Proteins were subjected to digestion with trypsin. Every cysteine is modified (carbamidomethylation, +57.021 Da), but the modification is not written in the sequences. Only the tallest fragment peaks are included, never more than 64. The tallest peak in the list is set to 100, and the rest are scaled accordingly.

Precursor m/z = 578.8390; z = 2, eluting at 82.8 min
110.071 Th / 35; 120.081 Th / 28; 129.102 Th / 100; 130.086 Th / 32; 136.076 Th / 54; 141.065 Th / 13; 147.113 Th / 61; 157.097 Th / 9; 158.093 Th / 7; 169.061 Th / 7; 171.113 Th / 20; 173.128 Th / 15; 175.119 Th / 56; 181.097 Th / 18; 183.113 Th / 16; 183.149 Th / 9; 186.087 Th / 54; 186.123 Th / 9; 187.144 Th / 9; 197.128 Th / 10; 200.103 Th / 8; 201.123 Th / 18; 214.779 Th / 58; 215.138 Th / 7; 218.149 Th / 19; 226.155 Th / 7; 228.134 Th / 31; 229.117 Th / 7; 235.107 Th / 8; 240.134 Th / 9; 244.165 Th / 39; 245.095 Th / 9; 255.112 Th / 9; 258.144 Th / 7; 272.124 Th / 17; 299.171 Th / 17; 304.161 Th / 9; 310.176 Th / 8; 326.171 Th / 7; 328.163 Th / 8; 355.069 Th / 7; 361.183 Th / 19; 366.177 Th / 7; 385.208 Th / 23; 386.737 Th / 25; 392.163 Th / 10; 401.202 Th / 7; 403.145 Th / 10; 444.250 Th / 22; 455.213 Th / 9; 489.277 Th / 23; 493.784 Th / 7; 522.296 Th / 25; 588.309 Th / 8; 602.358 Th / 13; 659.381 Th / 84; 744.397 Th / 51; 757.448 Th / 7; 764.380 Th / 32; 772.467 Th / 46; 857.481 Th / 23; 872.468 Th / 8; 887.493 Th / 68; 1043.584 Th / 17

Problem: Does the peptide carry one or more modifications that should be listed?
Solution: None to report.

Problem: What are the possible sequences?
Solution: LGVDLGLKGER
Posterior probability: 99%

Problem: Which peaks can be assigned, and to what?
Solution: y(1) (175.119), y(2) (304.161), y(3) (361.183), y(4) (489.277), y(5) (602.358), y(6) (659.381), y(7) (772.467), y(7)++ (386.737), y(8) (887.493), y(8)++ (444.250), y(9)++ (493.784), y(10) (1043.584), y(10)++ (522.296), b(2) (171.113), b(4) (385.208), y(1)-NH3 (158.093), GVD internal (272.124)

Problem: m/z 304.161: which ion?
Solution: What appears at m/z 304.161 is y(2), namely the last 2 residues (ER), charge 1+.